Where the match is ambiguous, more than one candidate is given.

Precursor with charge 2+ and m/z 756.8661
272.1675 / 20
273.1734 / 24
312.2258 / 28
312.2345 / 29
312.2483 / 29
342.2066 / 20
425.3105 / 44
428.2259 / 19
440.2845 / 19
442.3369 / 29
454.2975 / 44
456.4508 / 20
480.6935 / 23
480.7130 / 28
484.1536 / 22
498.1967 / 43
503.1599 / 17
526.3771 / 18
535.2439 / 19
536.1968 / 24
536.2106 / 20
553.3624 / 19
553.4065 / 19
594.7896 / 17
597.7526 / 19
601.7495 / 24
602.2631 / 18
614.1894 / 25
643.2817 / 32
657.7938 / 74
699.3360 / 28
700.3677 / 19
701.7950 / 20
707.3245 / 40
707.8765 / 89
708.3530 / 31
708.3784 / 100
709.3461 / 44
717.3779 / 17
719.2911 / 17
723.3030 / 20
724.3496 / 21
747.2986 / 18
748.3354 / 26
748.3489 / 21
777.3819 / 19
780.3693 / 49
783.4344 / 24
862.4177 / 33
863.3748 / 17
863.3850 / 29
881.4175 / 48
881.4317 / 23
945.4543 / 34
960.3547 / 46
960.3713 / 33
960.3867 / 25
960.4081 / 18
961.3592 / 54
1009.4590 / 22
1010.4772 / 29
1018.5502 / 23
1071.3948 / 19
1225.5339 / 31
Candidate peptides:
  VVIIQPHDDGS(ph)PR: 99%
Modified residues: phosphorylation on S11
Molecular formula: C62H102N19O23P
Theoretical neutral mass: 1511.7134 Da
Precursor mass error: +2.8 ppm
Share of listed intensity explained: 30%
Bond coverage: 6 of 12
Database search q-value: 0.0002
Source protein: Signal-induced proliferation-associated 1-like protein 2 (SIPA1L2, Q9P2F8)
Location: 1019-1031
Measured neutral mass: 1511.718 Da
Order not fixed by the main ion series: P6-S11, P12-R13
Peak annotations: y2 = 272.17 | y8 = 960.35 | y11++ = 657.79 | y12++ = 707.32 | b3 = 312.23 | b4 = 425.31 | b5 = 553.36 | y9-NH3 = 1071.39 | y9-NH3++ = 536.20 | precursor-H3PO4++ = 707.88 | precursor-NH3++ = 748.35 | int VIIQ = 454.30 | precursor-H3PO4++ M+1 = 708.38

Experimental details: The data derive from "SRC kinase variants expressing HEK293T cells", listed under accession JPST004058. The sample under study is from Homo sapiens. Recorded for this sample: strain: HEK293T; material: cell lysate; extract: TiO2 phosphopeptide enrichment; genotype: GFP only (control). The proteins were cleaved with trypsin.